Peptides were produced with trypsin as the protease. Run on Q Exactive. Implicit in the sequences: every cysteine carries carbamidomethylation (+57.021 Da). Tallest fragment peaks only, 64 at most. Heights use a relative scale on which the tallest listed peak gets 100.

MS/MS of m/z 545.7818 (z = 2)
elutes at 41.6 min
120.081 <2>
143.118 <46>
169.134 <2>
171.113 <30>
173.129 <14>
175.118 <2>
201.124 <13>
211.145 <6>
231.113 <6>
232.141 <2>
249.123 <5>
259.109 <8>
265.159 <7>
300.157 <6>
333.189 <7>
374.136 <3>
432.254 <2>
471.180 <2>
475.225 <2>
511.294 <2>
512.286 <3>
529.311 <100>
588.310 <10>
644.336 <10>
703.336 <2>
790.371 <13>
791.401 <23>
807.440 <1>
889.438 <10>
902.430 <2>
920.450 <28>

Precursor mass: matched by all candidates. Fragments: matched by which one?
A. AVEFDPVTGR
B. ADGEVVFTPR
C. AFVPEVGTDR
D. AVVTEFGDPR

AVEFDPVTGR, listed as A.

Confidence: confident
Ion assignments: 175.118 -> y1 | 232.141 -> y2 | 333.189 -> y3 | 432.254 -> y4 | 529.311 -> y5 | 265.159 -> y5++ | 644.336 -> y6 | 791.401 -> y7 | 920.450 -> y8 | 171.113 -> b2 | 300.157 -> b3 | 511.294 -> y5-H2O | 512.286 -> y5-NH3 | 902.430 -> y8-H2O | 143.118 -> a2 | 173.129 -> internal-VT-CO | 201.124 -> internal-VT | 120.081 -> imm. F